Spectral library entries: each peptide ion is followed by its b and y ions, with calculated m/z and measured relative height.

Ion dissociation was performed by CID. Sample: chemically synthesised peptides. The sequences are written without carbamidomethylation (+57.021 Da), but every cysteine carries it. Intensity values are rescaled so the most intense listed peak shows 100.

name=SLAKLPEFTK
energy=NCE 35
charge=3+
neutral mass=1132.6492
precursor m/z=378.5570
MZ | Intensity | Ion
200.6314 | 2 | b4^2+
201.1234 | 13 | b2
311.1658 | 2 | y5^2+
395.2289 | 2 | y3
431.7553 | 2 | y7^2+
467.2738 | 100 | y8^2+
524.2715 | 2 | y4
621.3243 | 3 | y5
734.4083 | 3 | y6

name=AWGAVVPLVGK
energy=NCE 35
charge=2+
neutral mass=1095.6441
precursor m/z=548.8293
MZ | Intensity | Ion
204.1343 | 5 | y2
258.1237 | 36 | b2
303.2027 | 2 | y3
315.1452 | 10 | b3
386.1823 | 28 | b4
420.2711 | 1 | y9^2+
485.2507 | 38 | b5
513.3395 | 32 | y5
584.3191 | 19 | b6
612.4079 | 56 | y6
711.4763 | 52 | y7
782.5134 | 10 | y8
794.4559 | 2 | b8
839.5349 | 100 | y9
893.5244 | 12 | b9
950.5458 | 2 | b10

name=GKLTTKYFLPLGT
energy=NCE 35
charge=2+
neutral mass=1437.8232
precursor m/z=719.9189
MZ | Intensity | Ion
299.2078 | 3 | b3
387.2238 | 53 | y4
400.2554 | 3 | b4
500.3079 | 16 | y5
501.3031 | 9 | b5
526.8106 | 3 | b9^2+
575.3370 | 7 | b10^2+
629.3981 | 13 | b6
631.8790 | 59 | b11^2+
647.3763 | 5 | y6
660.3897 | 47 | b12^2+
691.4081 | 3 | y12^2+
792.4614 | 8 | b7
810.4396 | 4 | y7
938.5346 | 5 | y8
939.5298 | 25 | b8
1039.5823 | 8 | y9
1052.6139 | 100 | b9
1140.6299 | 13 | y10
1149.6666 | 1 | b10
1253.7140 | 12 | y11
1262.7507 | 2 | b11

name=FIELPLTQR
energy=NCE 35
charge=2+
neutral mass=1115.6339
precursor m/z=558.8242
MZ | Intensity | Ion
261.1598 | 30 | b2
303.1775 | 2 | y2
307.6847 | 5 | y5^2+
390.2024 | 37 | b3
404.2252 | 4 | y3
428.7480 | 5 | y7^2+
485.2900 | 4 | y8^2+
503.2864 | 47 | b4
517.3093 | 2 | y4
600.3392 | 1 | b5
614.3621 | 100 | y5
713.4232 | 3 | b6
727.4461 | 41 | y6
814.4709 | 2 | b7
856.4887 | 84 | y7
942.5295 | 1 | b8

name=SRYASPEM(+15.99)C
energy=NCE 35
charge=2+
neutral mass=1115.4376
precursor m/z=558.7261
MZ | Intensity | Ion
179.0485 | 9 | y1
239.6241 | 2 | b4^2+
244.1404 | 6 | b2
326.0839 | 22 | y2
396.1878 | 1 | b7^2+
407.2037 | 17 | b3
455.1265 | 5 | y3
469.7055 | 15 | b8^2+
478.2408 | 64 | b4
515.2101 | 6 | y8^2+
552.1793 | 100 | y4
565.2729 | 57 | b5
639.2113 | 42 | y5
710.2484 | 5 | y6
791.3682 | 23 | b7
873.3117 | 9 | y7
938.4036 | 35 | b8

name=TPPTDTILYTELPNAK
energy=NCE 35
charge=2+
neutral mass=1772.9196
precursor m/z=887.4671
MZ | Intensity | Ion
332.1928 | 5 | y3
429.2456 | 53 | y4
468.2453 | 16 | y8^2+
512.2351 | 21 | b5
524.7873 | 5 | y9^2+
542.3297 | 32 | y5
581.3293 | 16 | y10^2+
613.2828 | 16 | b6
671.3723 | 26 | y6
726.3668 | 37 | b7
739.8905 | 11 | y13^2+
772.4199 | 74 | y7
788.4169 | 63 | y14^2+
836.9432 | 100 | y15^2+
839.4509 | 53 | b8
935.4833 | 79 | y8
1002.5142 | 32 | b9
1048.5674 | 89 | y9
1103.5619 | 11 | b10
1161.6514 | 26 | y10
1232.6045 | 21 | b11
1262.6991 | 37 | y11
1345.6886 | 47 | b12
1377.7261 | 16 | y12
1478.7737 | 11 | y13
1575.8264 | 68 | y14
1627.8214 | 11 | b15

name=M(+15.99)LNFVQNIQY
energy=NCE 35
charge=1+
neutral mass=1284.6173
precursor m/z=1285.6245
MZ | Intensity | Ion
375.1697 | 2 | b3
522.2381 | 4 | b4
621.3065 | 10 | b5
665.3253 | 13 | y5
749.3651 | 16 | b6
764.3937 | 4 | y6
863.4080 | 14 | b7
911.4622 | 5 | y7
976.4921 | 100 | b8
1025.5051 | 5 | y8
1104.5507 | 41 | b9